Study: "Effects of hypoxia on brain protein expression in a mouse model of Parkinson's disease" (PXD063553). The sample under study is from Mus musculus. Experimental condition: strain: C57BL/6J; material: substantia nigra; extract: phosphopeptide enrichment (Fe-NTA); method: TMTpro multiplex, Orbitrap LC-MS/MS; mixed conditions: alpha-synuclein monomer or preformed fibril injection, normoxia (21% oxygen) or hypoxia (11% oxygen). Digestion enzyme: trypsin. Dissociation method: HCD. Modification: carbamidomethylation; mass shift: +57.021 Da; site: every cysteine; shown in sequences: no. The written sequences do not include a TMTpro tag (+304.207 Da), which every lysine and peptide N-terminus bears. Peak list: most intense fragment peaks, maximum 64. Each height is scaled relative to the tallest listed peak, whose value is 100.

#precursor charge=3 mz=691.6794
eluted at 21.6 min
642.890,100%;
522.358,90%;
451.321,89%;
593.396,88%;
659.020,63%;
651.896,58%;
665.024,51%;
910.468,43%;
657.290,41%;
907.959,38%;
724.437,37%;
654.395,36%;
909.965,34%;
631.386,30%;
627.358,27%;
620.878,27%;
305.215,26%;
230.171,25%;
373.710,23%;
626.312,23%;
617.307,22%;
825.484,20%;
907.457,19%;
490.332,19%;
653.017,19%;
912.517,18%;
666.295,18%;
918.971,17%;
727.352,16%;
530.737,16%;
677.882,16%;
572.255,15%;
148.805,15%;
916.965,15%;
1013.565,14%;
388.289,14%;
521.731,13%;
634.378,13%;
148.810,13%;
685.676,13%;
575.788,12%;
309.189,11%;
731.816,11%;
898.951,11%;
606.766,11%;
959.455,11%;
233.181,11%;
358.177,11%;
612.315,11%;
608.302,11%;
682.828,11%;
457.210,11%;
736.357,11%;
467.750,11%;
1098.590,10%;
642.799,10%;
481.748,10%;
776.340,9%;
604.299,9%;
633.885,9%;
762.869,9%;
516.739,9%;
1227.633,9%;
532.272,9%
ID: S(+79.97)RSESETSTMAAK (confidence 0.55) or SRS(+79.97)ESETSTMAAK (confidence 0.40)
Precursor neutral mass: 2072.016 Da
Fragment annotation under the best match:
- 522.358: y(2)
- 451.321: y(1)
- 593.396: y(3)
- 659.020: p-H3PO4^3+
- 724.437: y(4)
- 305.215: whole tag
- 373.710: b(4)-H3PO4^2+
- 626.312: b(9)-H3PO4^2+
- 825.484: y(5)
- 912.517: y(6)
- 666.295: b(9)-H2O^2+
- 727.352: b(11)-H3PO4^2+
- 530.737: b(6)^2+
- 572.255: b(7)-H2O^2+
- 1013.565: y(7)
- 521.731: b(6)-H2O^2+
- 685.676: p-H2O^3+
- 575.788: b(8)-H3PO4^2+
- 309.189: b(3)-H3PO4^2+
- 731.816: b(10)-H2O^2+
- 358.177: b(3)^2+
- 457.210: b(5)-H2O^2+
- 481.748: b(6)-H3PO4^2+
- 776.340: b(11)^2+
- 762.869: b(12)-H3PO4^2+
- 532.272: b(7)-H3PO4^2+